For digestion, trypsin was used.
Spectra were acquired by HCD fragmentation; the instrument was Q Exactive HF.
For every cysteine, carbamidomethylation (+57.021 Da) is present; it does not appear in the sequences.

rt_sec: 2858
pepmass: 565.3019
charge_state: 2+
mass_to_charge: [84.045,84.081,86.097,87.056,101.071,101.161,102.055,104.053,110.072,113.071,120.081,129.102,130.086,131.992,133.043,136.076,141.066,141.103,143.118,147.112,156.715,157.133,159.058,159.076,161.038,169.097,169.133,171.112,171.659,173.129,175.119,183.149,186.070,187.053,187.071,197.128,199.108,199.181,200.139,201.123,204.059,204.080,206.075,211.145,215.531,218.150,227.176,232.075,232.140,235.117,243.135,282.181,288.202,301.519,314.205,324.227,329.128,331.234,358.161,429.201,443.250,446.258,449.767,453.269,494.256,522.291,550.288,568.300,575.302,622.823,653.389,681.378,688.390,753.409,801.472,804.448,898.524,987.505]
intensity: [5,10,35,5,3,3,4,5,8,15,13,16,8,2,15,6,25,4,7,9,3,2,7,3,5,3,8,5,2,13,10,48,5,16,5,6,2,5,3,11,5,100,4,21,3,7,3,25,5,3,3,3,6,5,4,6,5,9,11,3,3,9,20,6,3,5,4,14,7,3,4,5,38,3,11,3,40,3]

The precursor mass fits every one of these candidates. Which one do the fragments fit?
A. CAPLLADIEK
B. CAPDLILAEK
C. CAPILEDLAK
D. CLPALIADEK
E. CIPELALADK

Choose C, CAPILEDLAK. Matched b and y fragment ions: 8 for A, 6 for B, 11 for C, 3 for D and 2 for E.

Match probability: 0.99
Marked peaks: 84.045 -> E-H2O immonium, 84.081 -> K-NH3 immonium, 86.097 -> L/I immonium, 102.055 -> E immonium, 129.102 -> y1-H2O, 130.086 -> y1-NH3, 133.043 -> a1, 141.103 -> int AP-CO, 147.112 -> y1, 169.097 -> int AP, 183.149 -> int PI-CO, 199.181 -> int IL-CO, 200.139 -> y2-H2O, 201.123 -> y2-NH3, 204.080 -> a2, 211.145 -> int PI, 218.150 -> y2, 227.176 -> int IL, 232.075 -> b2, 243.135 -> int LE, 282.181 -> int API, 314.205 -> y3-NH3, 324.227 -> int PIL, 329.128 -> b3, 331.234 -> y3, 358.161 -> int LED, 429.201 -> int EDLA, 446.258 -> y4, 449.767 -> y8²⁺, 453.269 -> int PILE, 568.300 -> int PILED, 575.302 -> y5, 681.378 -> int PILEDL, 688.390 -> y6, 801.472 -> y7, 898.524 -> y8